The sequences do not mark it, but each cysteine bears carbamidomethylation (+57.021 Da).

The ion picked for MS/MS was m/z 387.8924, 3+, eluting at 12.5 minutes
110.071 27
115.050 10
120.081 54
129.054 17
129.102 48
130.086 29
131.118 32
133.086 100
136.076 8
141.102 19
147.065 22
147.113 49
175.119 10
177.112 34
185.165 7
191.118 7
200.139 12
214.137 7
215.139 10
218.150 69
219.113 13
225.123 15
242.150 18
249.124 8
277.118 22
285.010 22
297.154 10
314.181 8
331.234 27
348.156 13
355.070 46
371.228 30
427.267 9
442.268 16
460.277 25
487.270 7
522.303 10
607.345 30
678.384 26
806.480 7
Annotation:
120.081 → immonium F
129.102 → y1-18
130.086 → y1-17
147.113 → y1
200.139 → y2-18
218.150 → y2
225.123 → b2-17
242.150 → b2
331.234 → y3
348.156 → internal AFE
442.268 → y4-18
460.277 → y4
607.345 → y5
678.384 → y6
Potential peptides:
1) LQK[GG]AFEIAK, 99%
PTMs: a diglycine remnant of ubiquitin on K3
Molecular formula: C53H88N14O15
Bonds covered: 7 of 8
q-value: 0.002
Residues whose order the peaks leave open: L1-Q2

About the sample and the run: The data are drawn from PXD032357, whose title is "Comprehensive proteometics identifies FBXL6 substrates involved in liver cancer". The sample under study is from Mus musculus. The sample: material: liver tissue; health: hepatocellular carcinoma. enzyme=trypsin. Recorded with HCD fragmentation (instrument: Orbitrap Fusion).